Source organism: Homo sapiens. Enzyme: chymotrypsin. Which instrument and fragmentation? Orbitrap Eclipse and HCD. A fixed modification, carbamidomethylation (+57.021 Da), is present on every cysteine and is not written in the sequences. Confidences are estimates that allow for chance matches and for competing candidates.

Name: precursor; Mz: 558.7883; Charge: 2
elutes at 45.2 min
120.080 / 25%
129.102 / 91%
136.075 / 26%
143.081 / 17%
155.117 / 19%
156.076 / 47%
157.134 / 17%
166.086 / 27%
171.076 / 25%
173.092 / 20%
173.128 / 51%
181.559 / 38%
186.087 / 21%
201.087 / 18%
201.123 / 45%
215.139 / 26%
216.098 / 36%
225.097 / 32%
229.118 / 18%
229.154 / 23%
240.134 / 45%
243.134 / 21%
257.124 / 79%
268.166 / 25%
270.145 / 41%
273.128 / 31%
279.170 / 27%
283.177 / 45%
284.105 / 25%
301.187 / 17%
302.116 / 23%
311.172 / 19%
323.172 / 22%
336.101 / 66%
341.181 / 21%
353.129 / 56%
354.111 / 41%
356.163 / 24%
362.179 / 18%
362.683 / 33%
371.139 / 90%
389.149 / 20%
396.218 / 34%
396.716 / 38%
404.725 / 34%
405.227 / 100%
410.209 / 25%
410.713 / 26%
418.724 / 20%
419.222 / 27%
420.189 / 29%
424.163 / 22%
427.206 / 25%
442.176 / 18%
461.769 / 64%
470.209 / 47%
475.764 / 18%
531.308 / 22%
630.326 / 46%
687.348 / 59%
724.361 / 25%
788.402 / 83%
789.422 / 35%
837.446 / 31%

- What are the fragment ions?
  156.076 = y1+, 257.124 = y2+, 420.189 = y3+, 630.326 = y5+, 687.348 = y6+, 788.402 = y7+, 216.098 = b3+, 311.172 = b4-H2O+, 136.075 = imm. Y

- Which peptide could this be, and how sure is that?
  AGSITGPLYTH (99%)

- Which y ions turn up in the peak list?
  y1, y2, y3, y5, y6 and y7.

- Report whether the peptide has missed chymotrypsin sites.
  2 skipped, after L8 and Y9.

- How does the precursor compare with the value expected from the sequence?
  The m/z should be 558.7878 in theory, so the error is +0.8 ppm.

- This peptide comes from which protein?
  Neurofilament medium polypeptide (NEFM, P07197), residues 416 to 426.